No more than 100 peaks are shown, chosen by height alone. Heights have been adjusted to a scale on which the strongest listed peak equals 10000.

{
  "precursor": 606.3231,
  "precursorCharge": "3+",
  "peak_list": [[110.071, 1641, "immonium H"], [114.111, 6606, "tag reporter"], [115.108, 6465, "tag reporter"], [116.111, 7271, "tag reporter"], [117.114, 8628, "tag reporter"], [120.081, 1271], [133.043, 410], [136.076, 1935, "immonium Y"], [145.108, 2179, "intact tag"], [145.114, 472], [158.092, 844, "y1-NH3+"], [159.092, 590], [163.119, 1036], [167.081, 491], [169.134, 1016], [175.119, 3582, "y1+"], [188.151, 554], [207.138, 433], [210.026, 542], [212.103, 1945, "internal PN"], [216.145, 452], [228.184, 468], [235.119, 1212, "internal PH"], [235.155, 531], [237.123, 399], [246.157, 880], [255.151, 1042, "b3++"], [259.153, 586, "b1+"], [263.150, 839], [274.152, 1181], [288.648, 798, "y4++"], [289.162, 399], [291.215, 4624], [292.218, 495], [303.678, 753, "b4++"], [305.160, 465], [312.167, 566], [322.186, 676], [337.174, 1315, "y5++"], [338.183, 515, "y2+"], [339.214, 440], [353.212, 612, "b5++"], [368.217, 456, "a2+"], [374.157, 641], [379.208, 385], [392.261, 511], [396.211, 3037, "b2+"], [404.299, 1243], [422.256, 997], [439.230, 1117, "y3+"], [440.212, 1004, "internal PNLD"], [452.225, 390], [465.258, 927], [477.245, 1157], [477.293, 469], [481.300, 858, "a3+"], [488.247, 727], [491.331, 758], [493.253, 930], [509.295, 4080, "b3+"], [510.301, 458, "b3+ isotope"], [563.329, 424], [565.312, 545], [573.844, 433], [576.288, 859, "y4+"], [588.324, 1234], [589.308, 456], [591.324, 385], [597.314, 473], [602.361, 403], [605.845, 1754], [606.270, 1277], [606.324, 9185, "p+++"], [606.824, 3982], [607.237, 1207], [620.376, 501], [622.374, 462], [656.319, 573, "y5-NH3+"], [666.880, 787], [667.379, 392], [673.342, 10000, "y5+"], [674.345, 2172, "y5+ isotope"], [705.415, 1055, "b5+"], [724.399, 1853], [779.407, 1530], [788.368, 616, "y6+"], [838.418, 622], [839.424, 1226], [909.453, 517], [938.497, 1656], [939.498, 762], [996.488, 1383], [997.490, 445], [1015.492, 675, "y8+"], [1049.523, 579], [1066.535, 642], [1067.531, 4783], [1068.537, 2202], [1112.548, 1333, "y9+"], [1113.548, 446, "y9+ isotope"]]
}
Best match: (+144.10)-NHLPVPNLDPHTYR
Match probability: 99%
Elemental formula: C79[13C]3H125N24[15N]O22 | Theoretical neutral mass: 1815.9502 Da | Precursor error: -1.5 ppm | Intensity explained: 58% | Bond coverage: 12 of 13 | Species: Mus musculus | Neutral mass: 1815.947 Da | Residues whose order the peaks leave open: N7-L8

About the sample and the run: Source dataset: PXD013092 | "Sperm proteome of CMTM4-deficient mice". Sample origin: Mus musculus. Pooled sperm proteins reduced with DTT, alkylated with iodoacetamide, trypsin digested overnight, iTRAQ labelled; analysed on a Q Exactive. The enzyme used for digestion was trypsin. Measurements were performed with Q Exactive as the instrument.